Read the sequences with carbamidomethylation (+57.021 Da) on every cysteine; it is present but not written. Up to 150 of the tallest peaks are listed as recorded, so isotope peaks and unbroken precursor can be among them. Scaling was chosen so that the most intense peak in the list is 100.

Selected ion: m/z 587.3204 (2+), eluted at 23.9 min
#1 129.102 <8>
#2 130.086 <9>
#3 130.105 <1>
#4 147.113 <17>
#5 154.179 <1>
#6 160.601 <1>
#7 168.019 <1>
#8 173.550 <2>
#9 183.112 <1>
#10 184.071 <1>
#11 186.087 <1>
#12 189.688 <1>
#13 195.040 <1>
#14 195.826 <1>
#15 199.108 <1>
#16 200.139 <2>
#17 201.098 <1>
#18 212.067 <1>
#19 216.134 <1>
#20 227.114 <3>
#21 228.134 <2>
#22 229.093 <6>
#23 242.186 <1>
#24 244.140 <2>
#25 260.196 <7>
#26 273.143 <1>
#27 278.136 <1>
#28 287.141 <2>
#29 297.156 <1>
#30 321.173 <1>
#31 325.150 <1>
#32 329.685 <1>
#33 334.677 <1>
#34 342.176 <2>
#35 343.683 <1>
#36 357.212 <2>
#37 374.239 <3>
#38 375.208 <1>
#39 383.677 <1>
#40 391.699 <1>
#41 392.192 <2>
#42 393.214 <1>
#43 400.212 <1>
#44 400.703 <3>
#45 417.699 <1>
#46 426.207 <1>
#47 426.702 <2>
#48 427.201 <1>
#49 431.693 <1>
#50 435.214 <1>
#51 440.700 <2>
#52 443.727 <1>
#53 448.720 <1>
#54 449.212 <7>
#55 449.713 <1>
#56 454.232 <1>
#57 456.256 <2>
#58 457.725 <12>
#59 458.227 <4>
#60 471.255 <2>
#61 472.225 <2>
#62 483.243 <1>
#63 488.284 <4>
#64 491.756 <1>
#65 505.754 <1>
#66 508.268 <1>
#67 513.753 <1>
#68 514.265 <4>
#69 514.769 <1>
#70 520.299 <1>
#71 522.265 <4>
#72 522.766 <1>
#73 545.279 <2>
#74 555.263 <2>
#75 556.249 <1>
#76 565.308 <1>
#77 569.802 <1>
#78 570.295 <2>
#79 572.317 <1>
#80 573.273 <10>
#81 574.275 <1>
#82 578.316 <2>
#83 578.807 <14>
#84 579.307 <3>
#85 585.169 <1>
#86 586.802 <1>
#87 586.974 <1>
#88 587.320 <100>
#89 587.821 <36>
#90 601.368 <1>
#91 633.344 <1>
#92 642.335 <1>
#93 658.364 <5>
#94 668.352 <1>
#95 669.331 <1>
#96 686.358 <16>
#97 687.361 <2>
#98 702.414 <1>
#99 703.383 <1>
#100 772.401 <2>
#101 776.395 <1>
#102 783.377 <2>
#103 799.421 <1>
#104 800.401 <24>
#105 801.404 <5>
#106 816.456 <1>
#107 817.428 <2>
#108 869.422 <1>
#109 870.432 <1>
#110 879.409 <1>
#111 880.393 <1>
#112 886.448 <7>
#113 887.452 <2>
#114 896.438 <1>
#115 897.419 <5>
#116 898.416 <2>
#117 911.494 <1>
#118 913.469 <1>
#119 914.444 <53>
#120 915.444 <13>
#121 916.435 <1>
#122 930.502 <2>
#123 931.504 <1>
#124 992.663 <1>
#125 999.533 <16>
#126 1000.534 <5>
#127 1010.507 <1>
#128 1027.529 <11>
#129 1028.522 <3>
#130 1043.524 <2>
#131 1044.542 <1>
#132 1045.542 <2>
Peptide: SRNNTLNNIK
Confidence in the match: near certain
PTMs: none; Calculated mass: 1172.6262 Da; Error: +0.1 ppm; Cleavages seen: 8 of 9; Precursor neutral mass: 1172.626 Da
Ions assigned:
- 147.113: y1
- 260.196: y2
- 374.239: y3
- 488.284: y4
- 601.368: y5
- 702.414: y6
- 816.456: y7
- 930.502: y8
- 244.140: b2
- 472.225: b4
- 573.273: b5
- 287.141: b5^2+
- 686.358: b6
- 343.683: b6^2+
- 800.401: b7
- 400.703: b7^2+
- 914.444: b8
- 457.725: b8^2+
- 1027.529: b9
- 514.265: b9^2+
- 129.102: y1-H2O
- 130.086: y1-NH3
- 242.186: y2-H2O
- 357.212: y3-NH3
- 471.255: y4-NH3
- 913.469: y8-NH3
- 227.114: b2-NH3
- 555.263: b5-H2O
- 556.249: b5-NH3
- 278.136: b5-H2O^2+
- 668.352: b6-H2O
- 669.331: b6-NH3
- 334.677: b6-H2O^2+
- 783.377: b7-NH3
- 391.699: b7-H2O^2+
- 392.192: b7-NH3^2+
- 896.438: b8-H2O
- 897.419: b8-NH3
- 448.720: b8-H2O^2+
- 449.212: b8-NH3^2+
- 1010.507: b9-NH3
- 505.754: b9-NH3^2+
- 545.279: a5
- 658.364: a6
- 772.401: a7
- 886.448: a8
- 999.533: a9
- 578.316: precursor-H2O^2+
- 578.807: precursor-NH3^2+
- 587.320: precursor^2+
- 200.139: int LN-CO
- 201.098: int NN-CO
- 228.134: int LN
- 229.093: int NN
- 342.176: int LNN
- 130.105: y1-H2O M+1
- 449.713: b8-NH3^2+ M+1
- 458.227: b8^2+ M+1
- 514.769: b9^2+ M+1
- 574.275: b5 M+1
- 579.307: precursor-NH3^2+ M+1
- 587.821: precursor^2+ M+1
- 687.361: b6 M+1
- 801.404: b7 M+1
- 887.452: a8 M+1
- 898.416: b8-NH3 M+1
- 915.444: b8 M+1
- 931.504: y8 M+1
- 1000.534: a9 M+1

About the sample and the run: Proteolysis: trypsin. The mass spectrometer used for acquisition was Orbitrap Fusion.